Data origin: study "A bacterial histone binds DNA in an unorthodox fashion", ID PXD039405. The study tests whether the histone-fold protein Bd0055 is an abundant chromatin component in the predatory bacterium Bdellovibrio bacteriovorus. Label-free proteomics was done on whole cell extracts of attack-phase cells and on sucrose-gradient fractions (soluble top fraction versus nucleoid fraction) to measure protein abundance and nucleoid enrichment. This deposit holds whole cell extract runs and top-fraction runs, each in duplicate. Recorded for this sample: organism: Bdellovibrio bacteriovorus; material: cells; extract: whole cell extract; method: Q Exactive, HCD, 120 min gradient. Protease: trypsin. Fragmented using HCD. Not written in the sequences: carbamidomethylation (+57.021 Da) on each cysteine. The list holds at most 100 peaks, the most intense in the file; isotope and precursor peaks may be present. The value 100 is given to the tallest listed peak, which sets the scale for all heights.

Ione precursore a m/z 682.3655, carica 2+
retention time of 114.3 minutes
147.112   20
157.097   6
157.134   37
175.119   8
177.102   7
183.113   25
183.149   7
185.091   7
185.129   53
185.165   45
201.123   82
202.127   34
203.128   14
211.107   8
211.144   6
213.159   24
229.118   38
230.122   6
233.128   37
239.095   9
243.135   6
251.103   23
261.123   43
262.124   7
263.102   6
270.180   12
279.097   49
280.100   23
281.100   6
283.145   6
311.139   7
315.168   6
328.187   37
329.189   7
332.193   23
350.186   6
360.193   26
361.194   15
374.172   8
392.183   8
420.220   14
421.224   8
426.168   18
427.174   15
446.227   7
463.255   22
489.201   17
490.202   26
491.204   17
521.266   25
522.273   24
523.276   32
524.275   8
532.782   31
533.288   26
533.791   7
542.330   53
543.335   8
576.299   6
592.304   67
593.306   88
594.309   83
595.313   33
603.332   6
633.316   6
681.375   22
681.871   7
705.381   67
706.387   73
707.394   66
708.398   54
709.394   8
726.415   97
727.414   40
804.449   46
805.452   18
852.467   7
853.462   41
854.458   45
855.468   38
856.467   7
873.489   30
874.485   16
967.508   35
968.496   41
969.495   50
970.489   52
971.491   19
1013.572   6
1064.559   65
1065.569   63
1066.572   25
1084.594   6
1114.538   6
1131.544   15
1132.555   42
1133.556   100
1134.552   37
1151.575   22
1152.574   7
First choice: VLDYFPSPIQGK, very high
Mods: none; Precursor error: -1.4 ppm; Bonds covered: 7 of 11; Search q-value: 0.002; Source protein: TlyA family rRNA (Cytidine-2'-O)-methyltransferase (B9G79_17320, A0A1Z3NCM3); Position in protein: 234-245; Residues the ladder does not order: V1-L2, P6-S7, P8-I9, Q10-G11
Assigned peaks: y(10)-H2O 1133.556, y(7) 726.415, y(5) 542.330, a(2) 185.165, y(7) isotope 727.414, b(3) 328.187, y(10)-H2O isotope 1134.552, y(8) 873.489, b(2) 213.159, y(3) 332.193, y(10) 1151.575, y(1) 147.112, int. DYF 426.168, y(8) isotope 874.485, int. LDY 392.183, y(5) isotope 543.335, y(10) isotope 1152.574, b(3) isotope 329.189, y(3)-NH3 315.168